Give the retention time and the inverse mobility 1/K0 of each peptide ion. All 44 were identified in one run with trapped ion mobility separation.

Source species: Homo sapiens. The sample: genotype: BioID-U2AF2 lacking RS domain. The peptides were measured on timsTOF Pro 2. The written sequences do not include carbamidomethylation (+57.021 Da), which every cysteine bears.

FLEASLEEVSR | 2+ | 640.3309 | 63.9 min | 0.970
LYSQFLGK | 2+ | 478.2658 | 55.6 min | 0.853
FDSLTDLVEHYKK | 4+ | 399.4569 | 66.7 min | 0.752
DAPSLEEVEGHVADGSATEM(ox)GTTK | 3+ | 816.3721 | 60.7 min | 1.067
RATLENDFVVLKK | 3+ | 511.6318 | 52.6 min | 0.839
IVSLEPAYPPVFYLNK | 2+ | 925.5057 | 90.8 min | 1.139
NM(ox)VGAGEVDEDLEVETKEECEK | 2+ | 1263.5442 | 56.3 min | 1.406
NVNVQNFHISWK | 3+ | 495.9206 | 64.9 min | 0.814
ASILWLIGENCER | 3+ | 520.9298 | 86.7 min | 0.831
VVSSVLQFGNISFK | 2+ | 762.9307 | 84.8 min | 1.025
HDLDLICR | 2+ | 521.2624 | 46.4 min | 0.888
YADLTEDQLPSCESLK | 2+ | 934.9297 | 64.0 min | 1.127
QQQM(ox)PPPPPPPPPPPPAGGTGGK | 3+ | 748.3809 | 46.8 min | 1.091
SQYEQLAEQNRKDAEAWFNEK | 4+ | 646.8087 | 62.4 min | 0.910
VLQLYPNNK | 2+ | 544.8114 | 50.3 min | 0.911
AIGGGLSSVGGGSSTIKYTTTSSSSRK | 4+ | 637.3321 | 47.7 min | 0.945
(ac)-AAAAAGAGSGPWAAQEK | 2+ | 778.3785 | 59.9 min | 1.126
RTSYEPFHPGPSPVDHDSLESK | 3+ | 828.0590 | 47.4 min | 0.977
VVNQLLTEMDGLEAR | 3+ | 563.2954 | 80.3 min | 0.865
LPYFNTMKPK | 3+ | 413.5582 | 53.2 min | 0.808
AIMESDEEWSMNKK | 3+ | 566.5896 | 50.0 min | 0.871
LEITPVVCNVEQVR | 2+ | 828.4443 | 71.6 min | 1.077
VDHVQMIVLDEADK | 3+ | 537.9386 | 61.1 min | 0.798
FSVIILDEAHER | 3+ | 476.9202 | 66.7 min | 0.823
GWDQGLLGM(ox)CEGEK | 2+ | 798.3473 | 62.1 min | 1.040
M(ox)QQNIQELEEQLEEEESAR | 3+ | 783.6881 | 75.9 min | 1.017
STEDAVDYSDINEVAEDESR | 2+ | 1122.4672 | 65.3 min | 1.211
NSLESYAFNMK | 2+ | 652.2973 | 63.7 min | 0.991
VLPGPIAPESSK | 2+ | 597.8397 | 51.5 min | 0.936
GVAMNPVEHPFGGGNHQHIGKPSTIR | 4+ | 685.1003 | 44.5 min | 0.964
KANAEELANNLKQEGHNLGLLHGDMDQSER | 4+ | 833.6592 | 64.8 min | 1.059
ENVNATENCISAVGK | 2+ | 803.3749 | 45.8 min | 1.067
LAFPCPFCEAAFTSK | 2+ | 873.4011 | 85.3 min | 1.095
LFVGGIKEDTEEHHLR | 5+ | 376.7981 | 43.5 min | 0.740
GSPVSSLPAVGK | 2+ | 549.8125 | 52.9 min | 0.886
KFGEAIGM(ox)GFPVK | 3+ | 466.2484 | 57.5 min | 0.842
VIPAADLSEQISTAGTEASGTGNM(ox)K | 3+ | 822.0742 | 66.7 min | 1.093
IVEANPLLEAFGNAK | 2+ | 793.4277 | 84.1 min | 1.056
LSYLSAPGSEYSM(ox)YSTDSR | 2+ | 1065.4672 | 63.2 min | 1.219
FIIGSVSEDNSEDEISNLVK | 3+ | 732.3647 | 84.9 min | 0.981
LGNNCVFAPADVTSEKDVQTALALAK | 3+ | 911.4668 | 83.4 min | 1.143
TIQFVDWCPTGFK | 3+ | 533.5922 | 83.9 min | 0.818
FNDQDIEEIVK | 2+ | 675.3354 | 68.1 min | 0.996
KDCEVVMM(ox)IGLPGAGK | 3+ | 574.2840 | 64.9 min | 0.883